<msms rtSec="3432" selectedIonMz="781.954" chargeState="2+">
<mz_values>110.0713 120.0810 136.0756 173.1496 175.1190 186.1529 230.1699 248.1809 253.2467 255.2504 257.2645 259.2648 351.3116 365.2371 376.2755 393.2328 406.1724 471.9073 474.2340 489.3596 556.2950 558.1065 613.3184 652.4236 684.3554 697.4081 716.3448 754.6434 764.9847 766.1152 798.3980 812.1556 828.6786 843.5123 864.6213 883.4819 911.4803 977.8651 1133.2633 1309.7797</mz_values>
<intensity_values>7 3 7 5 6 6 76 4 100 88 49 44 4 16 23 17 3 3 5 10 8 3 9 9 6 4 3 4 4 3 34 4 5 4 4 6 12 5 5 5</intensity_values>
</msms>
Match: [TMT6plex]-YYGANLYLK[TMT6plex]
Certainty: almost certain, 99%
Elemental formula: C70[13C]8H117N13[15N]2O18; Theoretical neutral mass: 1561.8910 Da; Explained intensity: 38%; From protein: Polyadenylate-binding protein (KIW84_051447, A0A9D4WMI5); Residues: 302-310; Residues whose order the peaks leave open: none
Fragment ions:
immonium Y	136.0756
cleaved tag	230.1699
a1	365.2371
y1	376.2755
b1	393.2328
int. YGAN	406.1724
y2	489.3596
b2	556.2950
b3	613.3184
y3	652.4236
b4	684.3554
b5	798.3980
a6	883.4819
b6	911.4803

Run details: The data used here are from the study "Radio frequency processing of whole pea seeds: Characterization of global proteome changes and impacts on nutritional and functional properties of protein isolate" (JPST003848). The sample is from Lathyrus oleraceus subsp. oleraceus. Recorded for this sample: material: seed protein isolate. The digesting enzyme was trypsin. Measurements were performed with Q Exactive as the instrument.